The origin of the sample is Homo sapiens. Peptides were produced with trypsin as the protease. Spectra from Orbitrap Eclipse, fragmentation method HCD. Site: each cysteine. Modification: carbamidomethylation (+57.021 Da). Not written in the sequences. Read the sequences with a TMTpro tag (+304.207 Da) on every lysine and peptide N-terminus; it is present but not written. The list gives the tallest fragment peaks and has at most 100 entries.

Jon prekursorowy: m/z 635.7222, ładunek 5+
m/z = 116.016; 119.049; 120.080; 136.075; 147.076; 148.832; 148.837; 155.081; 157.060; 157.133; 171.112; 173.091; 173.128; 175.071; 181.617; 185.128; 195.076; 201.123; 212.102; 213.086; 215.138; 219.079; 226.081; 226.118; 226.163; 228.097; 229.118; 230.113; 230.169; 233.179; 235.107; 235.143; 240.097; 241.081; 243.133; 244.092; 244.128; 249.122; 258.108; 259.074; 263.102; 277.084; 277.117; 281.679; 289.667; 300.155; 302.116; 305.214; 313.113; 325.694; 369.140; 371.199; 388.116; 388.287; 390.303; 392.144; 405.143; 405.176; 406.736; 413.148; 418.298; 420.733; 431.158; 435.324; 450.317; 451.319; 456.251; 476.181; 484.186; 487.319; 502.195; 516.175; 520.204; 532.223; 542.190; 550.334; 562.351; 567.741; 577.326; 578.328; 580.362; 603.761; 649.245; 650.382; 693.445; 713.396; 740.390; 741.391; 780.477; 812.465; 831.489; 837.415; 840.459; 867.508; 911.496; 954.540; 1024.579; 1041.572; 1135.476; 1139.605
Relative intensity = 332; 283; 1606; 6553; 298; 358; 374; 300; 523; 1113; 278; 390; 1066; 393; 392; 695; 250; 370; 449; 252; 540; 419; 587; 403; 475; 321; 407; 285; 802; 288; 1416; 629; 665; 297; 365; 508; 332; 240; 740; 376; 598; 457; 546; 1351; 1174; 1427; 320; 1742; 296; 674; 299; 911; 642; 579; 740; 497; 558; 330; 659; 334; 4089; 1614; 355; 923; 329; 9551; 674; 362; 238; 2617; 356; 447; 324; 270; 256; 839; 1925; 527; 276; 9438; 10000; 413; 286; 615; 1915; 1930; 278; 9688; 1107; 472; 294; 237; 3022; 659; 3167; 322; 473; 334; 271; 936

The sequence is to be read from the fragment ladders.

The precursor m/z of 635.7222 at charge 5+ translates to a neutral mass of 3173.575 Da.

In the y series, reading runs from the C-terminus and begins at water plus a proton (19.018):
y1 451.319: +432.301 = K(+304.21)
y2 580.362: +129.043 = E
y3 693.445: +113.083 = L/I
y4 780.477: +87.032 = S
y5 867.508: +87.031 = S
y6 954.540: +87.032 = S
y7 1041.572: +87.032 = S
Between the last y ion and the whole peptide (MH+): 2133.01 = unidentified residues

Starting from a proton (1.007), the b series reads from the N-terminus:
b1 418.298: +417.291 = L/I with the terminal +304.21
b2 578.328: +160.030 = C(+57.02)
b3 741.391: +163.063 = Y
b4 840.459: +99.068 = V
b5 911.496: +71.037 = A
b6 1024.579: +113.083 = L/I
b7 1139.605: +115.026 = D

Across the two ladders, b 1139.605 to the complement of y 1041.572: 994.41 = unidentified residues

From these steps alone: LCYVALD(994.41 Da)SSSSLEK. Each L may be isoleucine.

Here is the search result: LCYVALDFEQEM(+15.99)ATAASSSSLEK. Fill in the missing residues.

994.41: FEQEM(+15.99)ATAA, 994.407 by calculation
The whole peptide comes to 3173.576 Da, against 3173.575 measured.

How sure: 99%
Peak labels: 451.319 y1, 226.163 y1(2+), 580.362 y2, 693.445 y3, 780.477 y4, 867.508 y5, 954.540 y6, 1041.572 y7, 418.298 b1, 578.328 b2, 741.391 b3, 840.459 b4, 911.496 b5, 1024.579 b6, 1139.605 b7, 562.351 y2-H2O, 281.679 y2-H2O(2+), 390.303 a1, 550.334 a2, 713.396 a3, 812.465 a4, 147.076 internal SS-CO, 155.081 internal AT-H2O, 157.060 internal SS-H2O, 157.133 internal AL-CO, 171.112 internal VA, 173.091 internal AT, 173.128 internal SL-CO, 175.071 internal SS, 185.128 internal AL, 201.123 internal SL, 212.102 internal AAS-H2O, 215.138 internal LE-CO, 219.079 internal M(+15.99)A, 226.118 internal ATA-H2O, 229.118 internal LD, 230.113 internal AAS, 235.107 internal DF-CO, 240.097 internal EQ-H2O, 243.133 internal LE, 244.128 internal ATA, 249.122 internal FE-CO, 258.108 internal EQ, 259.074 internal EM(+15.99)-H2O, 263.102 internal DF, 277.084 internal EM(+15.99), 277.117 internal FE, 300.155 internal ALD, 392.144 internal DFE, 405.143 internal QEM(+15.99), 405.176 internal FEQ, 476.181 internal QEM(+15.99)A, 520.204 internal DFEQ, 120.080 F immonium, 136.075 Y immonium, 305.214 cleaved tag